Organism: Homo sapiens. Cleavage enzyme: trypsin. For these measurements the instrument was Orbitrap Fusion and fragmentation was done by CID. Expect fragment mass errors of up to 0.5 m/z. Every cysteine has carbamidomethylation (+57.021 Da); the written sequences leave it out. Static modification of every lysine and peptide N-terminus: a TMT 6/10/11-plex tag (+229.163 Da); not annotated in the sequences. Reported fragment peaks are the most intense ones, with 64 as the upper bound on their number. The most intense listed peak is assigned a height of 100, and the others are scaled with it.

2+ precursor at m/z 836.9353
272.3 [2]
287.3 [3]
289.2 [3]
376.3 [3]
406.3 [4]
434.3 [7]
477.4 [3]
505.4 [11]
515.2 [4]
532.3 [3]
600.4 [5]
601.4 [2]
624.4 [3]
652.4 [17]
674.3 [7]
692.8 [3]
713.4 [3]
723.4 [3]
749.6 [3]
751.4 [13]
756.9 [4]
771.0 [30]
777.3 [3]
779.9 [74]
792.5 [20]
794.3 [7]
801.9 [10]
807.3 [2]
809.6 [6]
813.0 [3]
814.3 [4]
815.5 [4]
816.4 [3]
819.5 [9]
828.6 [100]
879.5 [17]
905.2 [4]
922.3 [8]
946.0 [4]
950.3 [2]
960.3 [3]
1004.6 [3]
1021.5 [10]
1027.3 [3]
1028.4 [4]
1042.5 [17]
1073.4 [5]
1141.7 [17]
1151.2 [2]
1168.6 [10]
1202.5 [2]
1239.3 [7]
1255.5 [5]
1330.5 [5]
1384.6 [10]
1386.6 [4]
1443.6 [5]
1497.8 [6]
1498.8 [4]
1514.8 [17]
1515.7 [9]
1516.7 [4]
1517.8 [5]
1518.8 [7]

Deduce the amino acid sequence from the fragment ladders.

Converting the precursor at m/z 836.9353 (2+) to neutral mass gives 1671.856 Da.

y ladder, starting at 19.018 for water plus a proton, read from the C-terminus:
y2 289.2: +270.2 = a mass that would fit N + R
y4 532.3: +243.1 = a mass that would fit D + Q, or E + N, or G + W, or R + S
y6 794.3: +262.0 = a mass that would fit D + F, or D + M(+15.99), or M + M, or V + Y
y7 922.3: +128.0 = Q
y8 1021.5: +99.2 = V
y9 1168.6: +147.1 = F
y11 1386.6: +218.0 = a mass that would fit A + F, or A + M(+15.99), or M + S
Difference between MH+ and the last y ion: 286.3 = G with the terminal +229.16

Take a proton (1.007) as the start and read the b series from the N-terminus:
b1 287.3: +286.3 = G with the terminal +229.16
b2 434.3: +147.0 = F
b3 505.4: +71.1 = A
b4 652.4: +147.0 = F
b5 751.4: +99.0 = V
b6 879.5: +128.1 = Q
b7 1042.5: +163.0 = Y
b8 1141.7: +99.2 = V
b10 1384.6: +242.9 = a mass that would fit D + Q, or E + N, or G + W, or R + S
Remaining mass between the last b ion and MH+ - H2O: 270.3 = a mass that would fit N + R

Putting the steps together: GFAFVQYV<gap 242.9><gap 270.2>. This is not a full sequence.

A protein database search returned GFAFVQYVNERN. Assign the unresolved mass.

Gap 242.9 -> NE (243.086)
Gap 270.2 -> RN (270.144)
The whole peptide comes to 1671.857 Da, against 1671.856 measured.

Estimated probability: 0.99
Peak identities: 287.3 (b1+), 289.2 (y2+), 406.3 (a2+), 434.3 (b2+), 477.4 (a3+), 505.4 (b3+), 515.2 (y4-NH3+), 532.3 (y4+), 624.4 (a4+), 652.4 (b4+), 723.4 (a5+), 751.4 (b5+), 771.0 (b11++), 777.3 (y6-NH3+), 794.3 (y6+), 879.5 (b6+), 922.3 (y7+), 1004.6 (y8-NH3+), 1021.5 (y8+), 1042.5 (b7+), 1141.7 (b8+), 1168.6 (y9+), 1384.6 (b10+), 1386.6 (y11+)